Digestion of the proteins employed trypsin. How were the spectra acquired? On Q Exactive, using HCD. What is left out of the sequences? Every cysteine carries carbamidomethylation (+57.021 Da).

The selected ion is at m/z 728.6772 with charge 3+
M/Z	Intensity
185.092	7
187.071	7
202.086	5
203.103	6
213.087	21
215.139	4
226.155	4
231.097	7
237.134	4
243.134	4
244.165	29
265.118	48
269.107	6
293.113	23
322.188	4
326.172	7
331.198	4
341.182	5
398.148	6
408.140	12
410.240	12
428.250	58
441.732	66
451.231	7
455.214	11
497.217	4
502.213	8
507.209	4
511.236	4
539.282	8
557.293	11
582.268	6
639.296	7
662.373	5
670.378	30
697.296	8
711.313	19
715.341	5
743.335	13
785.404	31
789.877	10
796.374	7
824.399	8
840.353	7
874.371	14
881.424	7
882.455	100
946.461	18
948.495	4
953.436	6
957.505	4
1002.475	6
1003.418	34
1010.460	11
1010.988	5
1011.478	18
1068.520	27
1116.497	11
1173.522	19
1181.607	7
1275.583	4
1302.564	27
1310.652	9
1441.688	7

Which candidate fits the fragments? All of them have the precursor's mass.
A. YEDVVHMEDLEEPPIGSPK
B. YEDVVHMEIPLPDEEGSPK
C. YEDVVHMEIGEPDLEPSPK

YEDVVHMEIGEPDLEPSPK, option C.

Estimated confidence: very strong
Matched peaks:
185.092: int(PS)
187.071: int(GE)
213.087: int(PD)
215.139: int(EI-CO)
226.155: y2-H2O+
237.134: int(VH)
243.134: int(EI)
244.165: y2+
265.118: a2+
269.107: int(HM)
293.113: b2+
326.172: int(PDL)
331.198: y3+
398.148: int(HME)
408.140: b3+
410.240: y4-H2O+
428.250: y4+
441.732: y8++
451.231: int(DVVH)
455.214: int(EPDL)
497.217: int(VHME)
502.213: b8++
507.209: b4+
511.236: int(HMEI)
539.282: y5-H2O+
557.293: y5+
639.296: int(PDLEPS)
670.378: y6+
715.341: a6+
743.335: b6+
785.404: y7+
789.877: y14++
874.371: b7+
882.455: y8+
946.461: y17++
1002.475: y18-NH3++
1003.418: b8+
1010.460: b18-H2O++
1010.988: y18++
1068.520: y10+
1116.497: b9+
1173.522: b10+
1181.607: y11+
1302.564: b11+
1310.652: y12+
1441.688: y13+